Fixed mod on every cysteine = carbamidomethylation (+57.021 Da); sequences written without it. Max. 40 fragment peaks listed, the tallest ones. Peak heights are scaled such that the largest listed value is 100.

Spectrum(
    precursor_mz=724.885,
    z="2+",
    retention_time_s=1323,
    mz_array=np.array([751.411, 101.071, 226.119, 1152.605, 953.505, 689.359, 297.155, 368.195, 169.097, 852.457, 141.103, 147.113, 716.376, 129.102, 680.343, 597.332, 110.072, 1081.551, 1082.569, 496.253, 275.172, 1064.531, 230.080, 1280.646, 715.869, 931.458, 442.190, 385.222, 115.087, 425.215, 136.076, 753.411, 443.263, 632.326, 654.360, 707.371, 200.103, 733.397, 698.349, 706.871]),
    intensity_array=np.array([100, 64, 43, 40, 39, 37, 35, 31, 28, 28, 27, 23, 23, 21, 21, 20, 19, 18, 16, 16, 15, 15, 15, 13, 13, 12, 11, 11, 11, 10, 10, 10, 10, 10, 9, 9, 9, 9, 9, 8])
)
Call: APQAQTTPGPGPAGAK - probable, 90%
PTMs: none; Chemical formula: C62H101N19O21; Calculated mass: 1447.7419 Da; Share of listed intensity explained: 85%; Neutral mass: 1447.755 Da; Residues the ladder does not order: P10-G11, P12-A13, G14-A15
Matched peaks:
y_1: 147.113
y_3: 275.172
y_5: 443.263
y_7: 597.332
y_8: 654.360
y_9: 751.411
y_10: 852.457
y_11: 953.505
y_12: 1081.551
y_13: 1152.605
y_14: 1280.646
y_15 2+: 689.359
b_2: 169.097
b_3: 297.155
b_4: 368.195
b_5: 496.253
b_7: 698.349
y_1-H2O: 129.102
y_12-NH3: 1064.531
y_14-NH3 2+: 632.326
b_7-H2O: 680.343
b_10-H2O: 931.458
a_2: 141.103
prec-H2O 2+: 715.869
prec-NH3 2+: 716.376
int. QA: 200.103
int. PQ: 226.119
int. PQAQ: 425.215
immonium Q: 101.071

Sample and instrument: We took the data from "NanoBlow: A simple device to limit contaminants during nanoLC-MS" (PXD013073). The origin of the sample is Mus musculus. Cleaved with trypsin. Run on Q Exactive, fragmented with HCD.